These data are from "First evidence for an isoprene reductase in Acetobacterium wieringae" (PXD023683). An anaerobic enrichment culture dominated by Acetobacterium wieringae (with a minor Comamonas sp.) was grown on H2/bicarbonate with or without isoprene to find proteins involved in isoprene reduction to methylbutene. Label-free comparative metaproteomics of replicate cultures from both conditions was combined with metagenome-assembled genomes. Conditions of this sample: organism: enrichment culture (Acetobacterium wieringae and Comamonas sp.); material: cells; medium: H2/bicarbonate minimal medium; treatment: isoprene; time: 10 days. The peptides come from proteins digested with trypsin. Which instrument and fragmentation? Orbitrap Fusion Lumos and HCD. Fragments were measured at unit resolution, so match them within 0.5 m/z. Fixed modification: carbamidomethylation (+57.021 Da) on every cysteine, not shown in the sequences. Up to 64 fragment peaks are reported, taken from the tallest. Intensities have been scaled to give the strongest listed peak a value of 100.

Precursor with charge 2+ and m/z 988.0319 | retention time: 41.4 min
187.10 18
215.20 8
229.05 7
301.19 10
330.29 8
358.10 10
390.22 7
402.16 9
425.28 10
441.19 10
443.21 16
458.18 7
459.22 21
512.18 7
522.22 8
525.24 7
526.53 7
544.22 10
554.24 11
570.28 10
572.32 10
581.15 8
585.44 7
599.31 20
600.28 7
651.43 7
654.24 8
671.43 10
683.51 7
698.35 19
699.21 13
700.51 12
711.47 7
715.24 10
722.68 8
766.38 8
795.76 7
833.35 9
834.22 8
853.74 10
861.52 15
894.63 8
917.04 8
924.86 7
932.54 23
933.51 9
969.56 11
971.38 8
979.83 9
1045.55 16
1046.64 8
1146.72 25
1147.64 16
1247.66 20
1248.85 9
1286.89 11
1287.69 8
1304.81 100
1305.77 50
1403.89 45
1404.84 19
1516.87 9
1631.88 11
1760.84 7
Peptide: TIEDLVGTTIAYVGVGPNR [99%]
Calculated mass: 1974.0422 Da | Mass error: +3.6 ppm | Explained intensity: 68% | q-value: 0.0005 | Precursor neutral mass: 1974.049 Da | Residues the ladder does not order: T1-I2, G14-V15, G16-R19
Matched peaks: 443.21 -> y4+; 599.31 -> y6+ +GV; 698.35 -> y7+ +V; 861.52 -> y8+ +Y; 932.54 -> y9+ +A; 1045.55 -> y10+ +I; 1146.72 -> y11+ +T; 1247.66 -> y12+ +T; 1304.81 -> y13+ +G; 1403.89 -> y14+ +V; 1516.87 -> y15+ +L; 1631.88 -> y16+ +D; 1760.84 -> y17+ +E; 215.20 -> b2+ +TI; 459.22 -> b4+ +ED; 572.32 -> b5+ +L; 671.43 -> b6+ +V; 425.28 -> y4-H2O+; 525.24 -> y5-NH3+; 441.19 -> b4-H2O+; 554.24 -> b5-H2O+; 711.47 -> b7-NH3+; 187.10 -> a2+; 544.22 -> a5+; 979.83 -> prec-NH3++; 600.28 -> y6+ 13C; 933.51 -> y9+ 13C; 1046.64 -> y10+ 13C; 1147.64 -> y11+ 13C; 1248.85 -> y12+ 13C; 1305.77 -> y13+ 13C; 1404.84 -> y14+ 13C